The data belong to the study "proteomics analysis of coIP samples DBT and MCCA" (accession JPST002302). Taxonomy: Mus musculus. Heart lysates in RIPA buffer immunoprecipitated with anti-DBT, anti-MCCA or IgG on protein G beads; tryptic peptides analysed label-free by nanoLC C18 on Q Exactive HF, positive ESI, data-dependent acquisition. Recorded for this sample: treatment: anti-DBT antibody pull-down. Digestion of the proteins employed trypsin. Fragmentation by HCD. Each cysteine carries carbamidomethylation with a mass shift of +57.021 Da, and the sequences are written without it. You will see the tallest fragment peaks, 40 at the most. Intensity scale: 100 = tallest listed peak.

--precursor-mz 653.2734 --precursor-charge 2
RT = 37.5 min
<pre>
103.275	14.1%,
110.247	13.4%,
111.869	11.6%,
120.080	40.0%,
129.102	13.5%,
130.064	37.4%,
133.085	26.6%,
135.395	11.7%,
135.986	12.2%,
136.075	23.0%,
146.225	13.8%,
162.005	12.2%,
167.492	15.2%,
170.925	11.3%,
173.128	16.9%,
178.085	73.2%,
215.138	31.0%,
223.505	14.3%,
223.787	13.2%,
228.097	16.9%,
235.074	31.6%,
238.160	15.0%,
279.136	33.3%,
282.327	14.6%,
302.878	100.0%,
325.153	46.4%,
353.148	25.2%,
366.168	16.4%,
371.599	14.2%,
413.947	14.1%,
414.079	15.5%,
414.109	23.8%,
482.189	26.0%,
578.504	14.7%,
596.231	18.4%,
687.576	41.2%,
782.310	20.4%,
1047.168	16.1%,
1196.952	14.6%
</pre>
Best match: (ac)-YFENWSASM(ox)I - 85% or something unlisted - 15%
Elemental formula: C60H80N12O19S
Precursor mass error: -4.7 ppm
Intensity explained: 38%
Bonds covered: 6 of 9
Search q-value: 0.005
Labelled peaks:
120.08	immonium F
136.08	immonium Y
178.09	a1
215.14	y2-CH4SO
279.14	y2
325.15	a2
353.15	b2
366.17	y3
482.19	b3
596.23	b4
782.31	b5